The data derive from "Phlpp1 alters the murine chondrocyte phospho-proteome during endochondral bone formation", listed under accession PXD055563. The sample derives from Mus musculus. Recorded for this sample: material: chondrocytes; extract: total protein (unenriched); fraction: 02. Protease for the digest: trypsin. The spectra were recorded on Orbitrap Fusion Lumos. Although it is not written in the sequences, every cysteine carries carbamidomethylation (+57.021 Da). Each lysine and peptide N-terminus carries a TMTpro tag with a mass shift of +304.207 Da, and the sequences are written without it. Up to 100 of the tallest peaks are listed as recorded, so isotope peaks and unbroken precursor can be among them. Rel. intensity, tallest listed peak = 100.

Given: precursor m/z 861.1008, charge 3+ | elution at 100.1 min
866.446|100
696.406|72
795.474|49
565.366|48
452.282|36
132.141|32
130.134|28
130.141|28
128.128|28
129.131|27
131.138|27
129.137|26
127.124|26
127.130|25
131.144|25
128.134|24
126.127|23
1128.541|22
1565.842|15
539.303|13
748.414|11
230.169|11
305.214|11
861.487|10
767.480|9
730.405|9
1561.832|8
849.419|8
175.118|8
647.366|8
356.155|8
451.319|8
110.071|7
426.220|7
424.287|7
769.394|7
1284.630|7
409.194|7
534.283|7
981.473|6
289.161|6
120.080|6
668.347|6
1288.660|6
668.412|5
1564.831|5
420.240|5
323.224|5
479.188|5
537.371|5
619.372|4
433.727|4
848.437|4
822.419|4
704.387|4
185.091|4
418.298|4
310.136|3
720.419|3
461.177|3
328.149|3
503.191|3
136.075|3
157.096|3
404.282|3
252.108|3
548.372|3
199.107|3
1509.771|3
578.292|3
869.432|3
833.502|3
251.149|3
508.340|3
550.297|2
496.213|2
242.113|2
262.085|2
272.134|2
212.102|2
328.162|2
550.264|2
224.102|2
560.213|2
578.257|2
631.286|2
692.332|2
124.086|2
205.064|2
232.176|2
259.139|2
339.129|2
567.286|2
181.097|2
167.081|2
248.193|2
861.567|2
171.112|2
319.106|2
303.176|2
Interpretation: FIMVPSGNM(ox)GVFDPTEIHNR
Confidence: near certain
Chemical formula: C108[13C]7H178N28[15N]2O33S2; Monoisotopic mass: 2580.2790 Da; Share of listed intensity explained: 82%; Bond coverage: 14 of 19; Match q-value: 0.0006; Observed mass: 2580.281 Da
Peak identities: 175.118 (y1), 289.161 (y2), 426.220 (y3), 539.303 (y4), 668.347 (y5), 769.394 (y6), 866.446 (y7), 433.727 (y7(2+)), 981.473 (y8), 1128.541 (y9), 1284.630 (y11), 452.282 (b1), 565.366 (b2), 696.406 (b3), 795.474 (b4), 272.134 (y2-NH3), 409.194 (y3-NH3), 848.437 (y7-H2O), 849.419 (y7-NH3), 424.287 (a1), 537.371 (a2), 668.412 (a3), 767.480 (a4), 157.096 (internal GV), 167.081 (internal PS-H2O), 171.112 (internal PT-CO), 181.097 (internal PT-H2O), 185.091 (internal PS), 199.107 (internal PT), 205.064 (internal M(ox)G), 224.102 (internal PSG-H2O), 242.113 (internal PSG), 251.149 (internal IH), 252.108 (internal HN), 262.085 (internal NM(ox)), 319.106 (internal GNM(ox)), 328.149 (internal PTE), 356.155 (internal PSGN), 503.191 (internal PSGNM(ox)), 560.213 (internal PSGNM(ox)G), 578.292 (internal PTEIH), 692.332 (internal PTEIHN), 110.071 (imm(H)), 120.080 (imm(F)), 305.214 (intact tag), 126.127 (reporter), 127.124 (reporter), 127.130 (reporter), 128.128 (reporter), 128.134 (reporter), 129.131 (reporter), 129.137 (reporter), 130.134 (reporter), 130.141 (reporter), 131.138 (reporter), 131.144 (reporter), 132.141 (reporter)